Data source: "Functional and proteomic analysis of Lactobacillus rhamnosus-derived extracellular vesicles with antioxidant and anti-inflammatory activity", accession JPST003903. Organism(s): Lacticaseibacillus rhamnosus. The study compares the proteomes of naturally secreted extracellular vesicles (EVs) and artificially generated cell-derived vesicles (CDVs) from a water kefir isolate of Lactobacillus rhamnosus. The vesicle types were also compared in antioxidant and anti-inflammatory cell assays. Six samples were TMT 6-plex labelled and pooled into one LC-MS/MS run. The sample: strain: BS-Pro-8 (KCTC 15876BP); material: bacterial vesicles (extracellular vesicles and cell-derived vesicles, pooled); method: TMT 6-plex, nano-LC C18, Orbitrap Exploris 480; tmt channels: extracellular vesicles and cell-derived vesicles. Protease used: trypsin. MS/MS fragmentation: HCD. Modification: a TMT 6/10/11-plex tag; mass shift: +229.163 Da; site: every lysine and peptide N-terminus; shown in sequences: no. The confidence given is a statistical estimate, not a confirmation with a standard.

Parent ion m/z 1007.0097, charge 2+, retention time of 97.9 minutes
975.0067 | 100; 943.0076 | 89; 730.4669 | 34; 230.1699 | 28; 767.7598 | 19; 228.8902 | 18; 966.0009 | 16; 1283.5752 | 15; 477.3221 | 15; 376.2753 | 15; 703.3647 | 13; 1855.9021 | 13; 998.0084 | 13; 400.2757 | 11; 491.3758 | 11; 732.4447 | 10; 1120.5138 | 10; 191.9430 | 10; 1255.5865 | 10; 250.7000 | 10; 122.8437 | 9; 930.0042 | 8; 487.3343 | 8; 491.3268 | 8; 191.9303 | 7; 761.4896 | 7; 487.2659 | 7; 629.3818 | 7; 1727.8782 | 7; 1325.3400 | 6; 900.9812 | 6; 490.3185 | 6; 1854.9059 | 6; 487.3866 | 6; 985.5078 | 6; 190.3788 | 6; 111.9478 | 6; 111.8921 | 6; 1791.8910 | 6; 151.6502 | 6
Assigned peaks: 376.2753 [y1] | 490.3185 [y2] | 732.4447 [y4] | 487.2659 [b2] | 975.0067 [parent-CH4SO++] | 998.0084 [parent-H2O++] | 230.1699 [cleaved tag]
Match: EQGLSQM[Oxidation]M[Oxidation]DELNK 90%
Chemical formula: C77[13C]8H143N19[15N]2O30S2; Intensity explained: 30%; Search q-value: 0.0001; Source protein: UPF0342 protein BWR10_08440 (BWR10_08440, A0A0D6UEF9); Location: 89-101; Stretches of unproven order: E1-Q2, G3-D9, E10-L11